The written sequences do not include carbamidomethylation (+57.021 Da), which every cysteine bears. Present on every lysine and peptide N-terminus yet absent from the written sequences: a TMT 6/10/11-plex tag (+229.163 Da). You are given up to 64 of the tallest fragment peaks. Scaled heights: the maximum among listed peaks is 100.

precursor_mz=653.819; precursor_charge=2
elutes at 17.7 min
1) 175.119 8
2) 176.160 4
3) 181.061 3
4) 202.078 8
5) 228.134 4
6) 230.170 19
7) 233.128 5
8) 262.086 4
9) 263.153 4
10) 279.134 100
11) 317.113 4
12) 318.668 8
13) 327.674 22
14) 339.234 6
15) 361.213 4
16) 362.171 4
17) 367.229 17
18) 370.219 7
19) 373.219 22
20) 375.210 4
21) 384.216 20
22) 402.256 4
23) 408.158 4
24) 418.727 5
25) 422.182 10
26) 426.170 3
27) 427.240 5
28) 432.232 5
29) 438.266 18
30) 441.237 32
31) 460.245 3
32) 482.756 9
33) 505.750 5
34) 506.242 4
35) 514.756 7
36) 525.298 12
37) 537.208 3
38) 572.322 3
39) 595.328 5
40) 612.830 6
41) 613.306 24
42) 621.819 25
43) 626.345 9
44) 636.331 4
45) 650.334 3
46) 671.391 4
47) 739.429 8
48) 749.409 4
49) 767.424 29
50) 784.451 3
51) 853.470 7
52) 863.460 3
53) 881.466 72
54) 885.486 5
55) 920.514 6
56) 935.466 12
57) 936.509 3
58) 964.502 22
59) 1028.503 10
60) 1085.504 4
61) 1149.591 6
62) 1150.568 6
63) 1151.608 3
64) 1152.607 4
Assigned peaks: 279.134 y2 +PY, 426.170 y3 +M(ox), 367.229 b1 +H, 438.266 b2 +A, 525.298 b3 +S, 327.674 b4++ +E, 767.424 b5 +L, 384.216 b5++, 881.466 b6 +N, 441.237 b6++, 1028.503 b7 +M(ox), 514.756 b7++, 362.171 y3-CH4SO, 408.158 y3-H2O, 636.331 b4-H2O, 318.668 b4-H2O++, 749.409 b5-H2O, 375.210 b5-H2O++, 863.460 b6-H2O, 432.232 b6-H2O++, 964.502 b7-CH4SO, 505.750 b7-H2O++, 506.242 b7-NH3++, 339.234 a1, 739.429 a5, 853.470 a6, 621.819 precursor-CH4SO++, 228.134 internal LN, 262.086 internal NM(ox), 230.170 tag ion
First choice: HASELNM(ox)PY (confidence 99%)
Elemental formula: C54[13C]4H88N13[15N]O18S
Intensity explained: 69%
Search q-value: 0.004
Cleavage: one end was not made by the enzyme
Residues the ladder does not order: P8-Y9

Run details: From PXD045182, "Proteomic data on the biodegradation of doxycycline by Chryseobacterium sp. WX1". The specimen is from Chryseobacterium sp. P567. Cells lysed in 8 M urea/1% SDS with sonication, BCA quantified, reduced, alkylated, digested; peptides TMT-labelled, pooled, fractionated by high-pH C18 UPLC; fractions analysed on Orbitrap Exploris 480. Experimental condition: strain: WX1; material: cells; time: 24 h; medium: doxycycline degradation medium. The proteins were cleaved with trypsin. Instrument used: Orbitrap Exploris 480. Fragmentation used: HCD.